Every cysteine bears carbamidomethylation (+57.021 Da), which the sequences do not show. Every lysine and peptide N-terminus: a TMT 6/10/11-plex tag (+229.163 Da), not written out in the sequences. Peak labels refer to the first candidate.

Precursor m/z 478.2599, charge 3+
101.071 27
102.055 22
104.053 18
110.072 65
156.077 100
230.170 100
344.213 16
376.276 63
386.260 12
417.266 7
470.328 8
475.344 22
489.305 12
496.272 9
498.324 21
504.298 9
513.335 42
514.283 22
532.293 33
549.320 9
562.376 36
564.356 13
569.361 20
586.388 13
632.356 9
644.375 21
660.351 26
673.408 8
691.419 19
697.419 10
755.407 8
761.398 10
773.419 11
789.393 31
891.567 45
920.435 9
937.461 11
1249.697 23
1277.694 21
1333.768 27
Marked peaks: y1 at 156.077, y2 at 513.335, y3 at 644.375, y4 at 773.419, b1 at 344.213, b3 at 532.293, b4 at 660.351, b5 at 789.393, b6 at 920.435, b7 at 1277.694, y4-H2O at 755.407, b3-H2O at 514.283, a2 at 417.266, a3 at 504.298, a4 at 632.356, a5 at 761.398, a7 at 1249.697, internal MK at 489.305, imm. Q at 101.071, imm. E at 102.055, imm. M at 104.053, imm. H at 110.072, cleaved tag at 230.170
Sequences that fit:
1. NTSQEMKH: confident
Elemental formula: C54[13C]8H103N15[15N]2O19S; Monoisotopic mass: 1431.7546 Da; Precursor mass error: +2.3 ppm; Explained intensity: 65%; Backbone bonds with an ion: 6 of 7; Precursor neutral mass: 1431.758 Da; Order not shown by the fragments: T2-S3

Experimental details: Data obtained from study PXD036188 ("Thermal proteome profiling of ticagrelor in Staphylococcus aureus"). The sample was prepared from Staphylococcus aureus. Sample details: tmt mix: ticagrelor doses and temperatures (2D thermal proteome profiling). Proteins were proteolysed with trypsin. Acquired on Q Exactive.